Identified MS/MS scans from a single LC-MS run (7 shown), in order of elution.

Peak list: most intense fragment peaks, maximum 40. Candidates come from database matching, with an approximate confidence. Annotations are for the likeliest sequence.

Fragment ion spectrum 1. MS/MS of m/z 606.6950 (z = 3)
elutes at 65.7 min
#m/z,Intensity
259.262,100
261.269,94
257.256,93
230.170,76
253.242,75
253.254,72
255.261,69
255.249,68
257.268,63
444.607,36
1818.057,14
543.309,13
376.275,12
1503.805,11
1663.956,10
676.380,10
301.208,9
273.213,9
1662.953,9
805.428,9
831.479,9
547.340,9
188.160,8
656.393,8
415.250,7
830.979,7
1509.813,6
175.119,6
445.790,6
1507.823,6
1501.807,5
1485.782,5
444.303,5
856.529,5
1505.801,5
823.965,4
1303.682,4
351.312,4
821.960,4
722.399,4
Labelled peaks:
y1 +K(tmt)	376.275
y3 +GN	547.340
y4 +E	676.380
y5 +E	805.428
b1 +(tmt)-A	301.208
b2 +N	415.250
b3 +Q	543.309
b4 +L	656.393
a1	273.213
whole tag	230.170
Ranked matches:
1) (tmt)-ANQLK(tmt)EEGNK(tmt): 0.90
Molecular formula: C70[13C]12H139N18[15N]3O24
Precursor mass error: +0.9 ppm
Bonds covered: 8 of 9
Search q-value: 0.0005

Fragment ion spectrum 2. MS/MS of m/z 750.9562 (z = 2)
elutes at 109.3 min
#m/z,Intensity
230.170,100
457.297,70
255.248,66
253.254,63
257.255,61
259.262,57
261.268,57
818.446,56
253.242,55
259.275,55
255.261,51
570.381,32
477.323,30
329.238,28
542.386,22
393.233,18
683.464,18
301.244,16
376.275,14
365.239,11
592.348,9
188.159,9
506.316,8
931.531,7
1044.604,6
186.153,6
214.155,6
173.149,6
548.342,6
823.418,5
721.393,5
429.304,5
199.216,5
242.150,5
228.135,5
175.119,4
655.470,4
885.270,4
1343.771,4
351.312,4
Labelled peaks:
y1 +K(tmt)	376.275
y2 +T	477.323
y3 +D	592.348
y4 +E	721.393
y5 +P	818.446
y6 +I	931.531
y7 +I	1044.604
b1 +(tmt)-V	329.238
b2 +Q	457.297
b3 +I	570.381
b4 +I	683.464
a1	301.244
a2	429.304
a3	542.386
a4	655.470
whole tag	230.170
Ranked matches:
1) (tmt)-VQIIPEDTK(tmt): 0.99
Molecular formula: C62[13C]8H119N13[15N]2O20
Precursor mass error: +0.9 ppm
Bonds covered: 8 of 8
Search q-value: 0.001

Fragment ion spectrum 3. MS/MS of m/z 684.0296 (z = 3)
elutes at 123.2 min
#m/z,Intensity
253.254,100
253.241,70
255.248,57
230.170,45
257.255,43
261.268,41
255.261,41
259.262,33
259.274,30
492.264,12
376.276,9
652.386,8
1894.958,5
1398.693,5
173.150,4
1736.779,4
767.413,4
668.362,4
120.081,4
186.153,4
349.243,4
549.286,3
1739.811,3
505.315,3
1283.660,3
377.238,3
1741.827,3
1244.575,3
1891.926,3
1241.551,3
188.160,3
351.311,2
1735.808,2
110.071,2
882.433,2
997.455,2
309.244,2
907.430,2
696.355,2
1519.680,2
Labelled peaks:
y1 +K(tmt)	376.276
y2 +E	505.315
y3 +F	652.386
y4 +D	767.413
y5 +D	882.433
b1 +(tmt)-F	377.238
b2 +D	492.264
b3 +G	549.286
b4 +F	696.355
b7 +K(tmt)DD	1283.660
b8 +D	1398.693
a1	349.243
a4	668.362
F immonium	120.081
whole tag	230.170
Ranked matches:
1) (tmt)-FDGFK(tmt)DDDFEK(tmt): 0.90
Molecular formula: C86[13C]12H143N16[15N]3O28
Precursor mass error: +0.3 ppm
Bonds covered: 9 of 10
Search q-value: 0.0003

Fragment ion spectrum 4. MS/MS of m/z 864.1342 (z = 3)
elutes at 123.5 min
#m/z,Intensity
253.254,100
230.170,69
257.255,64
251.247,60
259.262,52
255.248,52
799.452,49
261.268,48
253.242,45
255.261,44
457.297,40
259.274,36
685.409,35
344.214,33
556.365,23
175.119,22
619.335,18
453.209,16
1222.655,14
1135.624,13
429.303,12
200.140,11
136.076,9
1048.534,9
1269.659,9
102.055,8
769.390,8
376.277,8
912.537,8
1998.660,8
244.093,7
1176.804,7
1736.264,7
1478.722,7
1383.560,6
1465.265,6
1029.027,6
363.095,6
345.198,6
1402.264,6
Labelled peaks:
y1 +R	175.119
y3 +YD	453.209
y7	1135.624
y8 +S	1222.655
b1 +(tmt)-N	344.214
b2 +I	457.297
b3 +V	556.365
b4 +E	685.409
b5 +N	799.452
b6 +L	912.537
b9 +NEN	1269.659
a2	429.303
E immonium	102.055
Y immonium	136.076
whole tag	230.170
Ranked matches:
1) (tmt)-NIVENLNENVSPIK(tmt)DYDR: 0.99
Molecular formula: C107[13C]8H186N28[15N]2O37
Precursor mass error: +0.1 ppm
Bonds covered: 11 of 17
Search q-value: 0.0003

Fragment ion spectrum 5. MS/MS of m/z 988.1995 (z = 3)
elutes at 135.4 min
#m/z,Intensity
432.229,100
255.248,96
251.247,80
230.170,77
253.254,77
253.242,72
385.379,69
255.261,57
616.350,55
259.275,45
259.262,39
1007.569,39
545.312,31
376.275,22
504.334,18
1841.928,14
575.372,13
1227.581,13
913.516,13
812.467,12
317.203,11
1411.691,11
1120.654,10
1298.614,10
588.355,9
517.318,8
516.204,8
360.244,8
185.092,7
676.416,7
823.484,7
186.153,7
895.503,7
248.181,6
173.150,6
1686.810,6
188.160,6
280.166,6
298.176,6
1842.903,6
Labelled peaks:
y1 +K(tmt)	376.275
y2 +Q	504.334
y3 +A	575.372
y4 +T	676.416
y5 +F	823.484
y7 +PS	1007.569
y8 +I	1120.654
b1 +(tmt)-S	317.203
b2 +D	432.229
b3 +I	545.312
b4 +A	616.350
b6 +PV	812.467
b7 +T	913.516
b15	1842.903
b7-H2O	895.503
a3	517.318
a4	588.355
int. PVT-H2O	280.166
int. PVT	298.176
int. DRDE	516.204
whole tag	230.170
Ranked matches:
1) (tmt)-SDIAPVTVTVDRDEDIPSFTAQK(tmt): 0.99
Molecular formula: C124[13C]8H214N30[15N]2O44
Precursor mass error: +2.2 ppm
Bonds covered: 13 of 22
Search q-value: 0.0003

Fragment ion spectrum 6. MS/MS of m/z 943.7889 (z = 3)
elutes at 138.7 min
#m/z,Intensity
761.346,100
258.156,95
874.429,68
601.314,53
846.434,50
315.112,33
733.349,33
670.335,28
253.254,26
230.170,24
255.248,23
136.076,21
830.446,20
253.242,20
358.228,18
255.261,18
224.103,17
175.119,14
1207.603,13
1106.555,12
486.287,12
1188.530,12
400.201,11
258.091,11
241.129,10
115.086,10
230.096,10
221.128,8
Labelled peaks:
y1 +R	175.119
y7	830.446
y9 +FE	1106.555
y10 +T	1207.603
b1 +(tmt)-Q	358.228
b2 +Q	486.287
b3 +D	601.314
b4 +C(cam)	761.346
b5 +I	874.429
b8 +PC(cam)G	1188.530
y2-H2O	258.156
a4	733.349
a5	846.434
int. PC(cam)-CO	230.096
int. PC(cam)	258.091
int. PC(cam)G	315.112
Y immonium	136.076
whole tag	230.170
Ranked matches:
1) (tmt)-QQDC(cam)IPC(cam)GIGYTTFELQNAQTR: 0.90
Molecular formula: C117[13C]4H190N33[15N]O40S2
Precursor mass error: +0.9 ppm
Bonds covered: 10 of 21
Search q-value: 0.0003

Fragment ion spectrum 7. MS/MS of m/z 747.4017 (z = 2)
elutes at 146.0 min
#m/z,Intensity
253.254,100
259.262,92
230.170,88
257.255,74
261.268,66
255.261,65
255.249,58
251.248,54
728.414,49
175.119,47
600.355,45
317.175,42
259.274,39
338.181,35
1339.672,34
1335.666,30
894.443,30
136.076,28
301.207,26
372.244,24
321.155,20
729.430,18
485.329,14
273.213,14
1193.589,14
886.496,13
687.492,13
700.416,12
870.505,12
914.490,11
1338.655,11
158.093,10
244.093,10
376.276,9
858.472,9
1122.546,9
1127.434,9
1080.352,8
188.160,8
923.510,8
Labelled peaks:
y1 +R	175.119
y2 +Y	338.181
y6	894.443
y8 +ID	1122.546
y9 +A	1193.589
b1 +(tmt)-A	301.207
b2 +A	372.244
b3 +I	485.329
b4 +D	600.355
b5 +Q	728.414
b6 +W	914.490
y1-NH3	158.093
y2-NH3	321.155
a1	273.213
a5	700.416
a6	886.496
Y immonium	136.076
whole tag	230.170
Ranked matches:
1) (tmt)-AAIDQWLEYR: 0.99
Molecular formula: C66[13C]4H105N16[15N]O19
Precursor mass error: +0.8 ppm
Bonds covered: 8 of 9
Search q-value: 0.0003

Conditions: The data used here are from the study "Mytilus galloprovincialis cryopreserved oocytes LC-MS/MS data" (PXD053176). The sample was taken from Mytilus galloprovincialis. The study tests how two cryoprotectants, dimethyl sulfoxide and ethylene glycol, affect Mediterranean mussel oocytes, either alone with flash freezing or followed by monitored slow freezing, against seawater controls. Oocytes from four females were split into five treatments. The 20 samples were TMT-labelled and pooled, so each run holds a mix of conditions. The sample: material: oocytes; multiplexed conditions: seawater control, DMSO 1.5 M, ethylene glycol 1.5 M, each cryoprotectant with flash freezing or monitored slow freezing; fraction: 4. Enzyme: trypsin. Measurements were performed with LTQ Orbitrap Elite as the instrument.